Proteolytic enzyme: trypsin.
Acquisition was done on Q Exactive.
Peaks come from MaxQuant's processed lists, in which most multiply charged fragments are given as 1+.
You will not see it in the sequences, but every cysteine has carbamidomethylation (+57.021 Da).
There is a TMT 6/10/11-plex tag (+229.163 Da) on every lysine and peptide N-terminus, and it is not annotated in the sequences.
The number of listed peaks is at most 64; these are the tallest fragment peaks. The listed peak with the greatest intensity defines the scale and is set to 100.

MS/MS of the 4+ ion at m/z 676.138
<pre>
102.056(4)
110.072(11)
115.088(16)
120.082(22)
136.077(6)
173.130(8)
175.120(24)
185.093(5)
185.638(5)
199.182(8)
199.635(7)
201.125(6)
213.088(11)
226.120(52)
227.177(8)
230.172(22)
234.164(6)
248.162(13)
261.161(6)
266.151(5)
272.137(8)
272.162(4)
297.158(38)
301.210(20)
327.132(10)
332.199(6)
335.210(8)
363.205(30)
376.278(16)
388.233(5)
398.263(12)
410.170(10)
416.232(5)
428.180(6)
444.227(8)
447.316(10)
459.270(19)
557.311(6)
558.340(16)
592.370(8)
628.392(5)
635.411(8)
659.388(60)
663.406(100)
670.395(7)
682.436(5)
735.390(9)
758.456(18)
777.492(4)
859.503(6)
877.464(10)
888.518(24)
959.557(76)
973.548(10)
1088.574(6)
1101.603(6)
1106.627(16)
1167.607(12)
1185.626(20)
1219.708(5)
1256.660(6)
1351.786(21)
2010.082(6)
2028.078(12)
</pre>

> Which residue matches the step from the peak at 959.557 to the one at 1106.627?
Gap: 147.070 | Match: phenylalanine (F) | Residue mass: 147.068

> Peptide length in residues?
Residues: 24.

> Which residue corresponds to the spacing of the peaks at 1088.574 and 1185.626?
The gap comes to 97.052. The residue that fits is proline (P), residue mass 97.053.

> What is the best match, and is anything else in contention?
APPPAPQAFLIIAPDNTVTVAVNR
Chance of being right: 98%

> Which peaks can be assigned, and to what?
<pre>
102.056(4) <none>
110.072(11) <none>
115.088(16) <none>
120.082(22) <Imm-F>
136.077(6) <none>
173.130(8) <int. TV-CO>
175.120(24) <y1>
185.093(5) <int. PD-CO>
185.638(5) <none>
199.182(8) <int. LI-CO>
199.635(7) <none>
201.125(6) <int. TV>
213.088(11) <int. PD>
226.120(52) <int. PQ>
227.177(8) <int. LI>
230.172(22) <whole tag>
234.164(6) <none>
248.162(13) <none>
261.161(6) <int. FL>
266.151(5) <int. PPA>
272.137(8) <y2-NH3>
272.162(4) <int. TVA>
297.158(38) <int. APQ>
301.210(20) <b1>
327.132(10) <int. PDN>
332.199(6) <int. AFL>
335.210(8) <none>
363.205(30) <int. PPPA>
376.278(16) <none>
388.233(5) <y3>
398.263(12) <b2>
410.170(10) <none>
416.232(5) <none>
428.180(6) <int. PDNT>
444.227(8) <int. PQAF>
447.316(10) <none>
459.270(19) <y4>
557.311(6) <int. PQAFL>
558.340(16) <y5>
592.370(8) <b4>
628.392(5) <none>
635.411(8) <a5>
659.388(60) <y6>
663.406(100) <b5>
670.395(7) <int. PQAFLI>
682.436(5) <none>
735.390(9) <none>
758.456(18) <y7>
777.492(4) <none>
859.503(6) <y8>
877.464(10) <none>
888.518(24) <b7>
959.557(76) <b8>
973.548(10) <y9>
1088.574(6) <y10>
1101.603(6) <none>
1106.627(16) <b9>
1167.607(12) <none>
1185.626(20) <y11>
1219.708(5) <b10>
1256.660(6) <y12>
1351.786(21) <none>
2010.082(6) <none>
2028.078(12) <none>
</pre>

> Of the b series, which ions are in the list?
b1, b2, b4, b5, b7, b8, b9 and b10.

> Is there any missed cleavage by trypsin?
Missed sites: 0.

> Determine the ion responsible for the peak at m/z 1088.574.
That's y10 at m/z 1088.574, in other words the last 10 residues (DNTVTVAVNR), charge 1+.